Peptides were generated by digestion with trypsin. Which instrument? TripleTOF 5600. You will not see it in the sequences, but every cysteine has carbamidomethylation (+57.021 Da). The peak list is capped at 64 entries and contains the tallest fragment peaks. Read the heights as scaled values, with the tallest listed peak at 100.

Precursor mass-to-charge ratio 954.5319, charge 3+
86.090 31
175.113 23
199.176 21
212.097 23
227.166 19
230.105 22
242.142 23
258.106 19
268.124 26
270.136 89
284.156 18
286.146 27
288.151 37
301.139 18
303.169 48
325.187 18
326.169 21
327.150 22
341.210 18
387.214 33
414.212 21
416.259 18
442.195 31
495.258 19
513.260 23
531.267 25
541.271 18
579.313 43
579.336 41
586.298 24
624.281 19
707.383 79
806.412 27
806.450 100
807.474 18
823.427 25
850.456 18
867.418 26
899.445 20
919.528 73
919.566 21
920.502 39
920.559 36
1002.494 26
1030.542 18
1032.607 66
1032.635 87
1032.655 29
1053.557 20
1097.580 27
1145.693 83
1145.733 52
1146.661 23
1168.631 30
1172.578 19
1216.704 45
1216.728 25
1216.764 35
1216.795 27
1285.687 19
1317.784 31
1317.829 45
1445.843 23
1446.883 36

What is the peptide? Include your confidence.
  STVVGSPTSSVSTLIQTAILIVQYLQR: 99%

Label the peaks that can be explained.
- y2-NH3, 286.146
- b3, 288.151
- y2, 303.169
- b4, 387.214
- y3, 416.259
- b6-H2O, 513.260
- b6, 531.267
- y4, 579.336
- y5, 707.383
- y6, 806.450
- y7, 919.528
- b11, 1002.494
- y8, 1032.607
- y9, 1145.693
- b13-H2O, 1172.578
- y10, 1216.728
- b14-H2O, 1285.687
- y11, 1317.784
- y12, 1445.843